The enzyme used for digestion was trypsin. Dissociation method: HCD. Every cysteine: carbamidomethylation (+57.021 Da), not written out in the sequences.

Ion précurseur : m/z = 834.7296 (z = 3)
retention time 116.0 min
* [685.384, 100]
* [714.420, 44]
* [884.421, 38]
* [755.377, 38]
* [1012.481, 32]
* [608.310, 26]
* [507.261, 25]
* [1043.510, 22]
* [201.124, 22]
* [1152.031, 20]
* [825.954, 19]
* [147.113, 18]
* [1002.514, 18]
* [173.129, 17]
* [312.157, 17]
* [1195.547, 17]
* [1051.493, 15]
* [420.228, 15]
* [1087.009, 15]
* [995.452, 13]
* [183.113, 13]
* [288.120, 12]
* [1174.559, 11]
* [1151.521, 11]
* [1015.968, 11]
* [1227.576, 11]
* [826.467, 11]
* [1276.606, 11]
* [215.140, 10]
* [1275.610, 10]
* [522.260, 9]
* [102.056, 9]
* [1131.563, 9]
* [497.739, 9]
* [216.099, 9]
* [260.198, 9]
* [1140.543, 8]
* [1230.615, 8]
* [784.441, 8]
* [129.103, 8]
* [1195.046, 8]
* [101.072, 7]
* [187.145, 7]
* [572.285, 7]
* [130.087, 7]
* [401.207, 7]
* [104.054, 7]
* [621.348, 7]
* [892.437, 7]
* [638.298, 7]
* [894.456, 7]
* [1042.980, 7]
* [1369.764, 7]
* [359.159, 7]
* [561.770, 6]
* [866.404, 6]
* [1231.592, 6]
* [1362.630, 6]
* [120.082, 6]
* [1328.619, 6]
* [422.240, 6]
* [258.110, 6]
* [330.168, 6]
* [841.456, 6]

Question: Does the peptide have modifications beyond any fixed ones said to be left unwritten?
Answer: The answer is no.

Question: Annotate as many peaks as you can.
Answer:
147.113,y1 +K
260.198,y2 +L
420.228,y3 +C
507.261,y4 +S
608.310,y5 +T
755.377,y6 +F
884.421,y7 +E
1012.481,y8 +Q
1140.543,y9 +Q
1227.576,y10 +S
1328.619,y11 +T
1015.968,y18 2+
1051.493,y19 2+ +A
1087.009,y20 2+ +A
1151.521,y21 2+ +E
1195.046,y22 2+ +S
201.124,b2 +LS
330.168,b3 +E
401.207,b4 +A
784.441,b8
841.456,b9 +G
1043.510,b11 +SD
522.260,b11 2+
1174.559,b12 +M
1275.610,b13 +T
638.298,b13 2+
1362.630,b14 +S
129.103,y1-H2O
130.087,y1-NH3
866.404,y7-H2O
995.452,y8-NH3
497.739,y8-H2O 2+
561.770,y9-H2O 2+
1042.980,y19-NH3 2+
183.113,b2-H2O
312.157,b3-H2O
173.129,a2
216.099,int. SQ
258.110,int. QE
288.120,int. SEA
359.159,int. SEAA
101.072,immonium Q
102.056,immonium E
104.054,immonium M
120.082,immonium F
1152.031,y21 2+ 13C
1195.547,y22 2+ 13C
1276.606,b13 13C

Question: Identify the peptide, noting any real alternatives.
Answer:
1. LSEAAGRVGSDMTSQQEFTSCLK [0.99]

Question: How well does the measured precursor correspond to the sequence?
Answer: Compared with the calculated m/z (834.7248), the error amounts to +5.7 ppm.

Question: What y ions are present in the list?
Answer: y1, y2, y3, y4, y5, y6, y7, y8, y9, y10, y11, y18, y19, y20, y21 and y22.

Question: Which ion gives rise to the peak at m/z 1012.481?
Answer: The peak at m/z 1012.481 is the ion y8, which here means the last 8 residues (QEFTSCLK), charge 1+.

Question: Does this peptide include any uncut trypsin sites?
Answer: Count: 1. Location: after R7.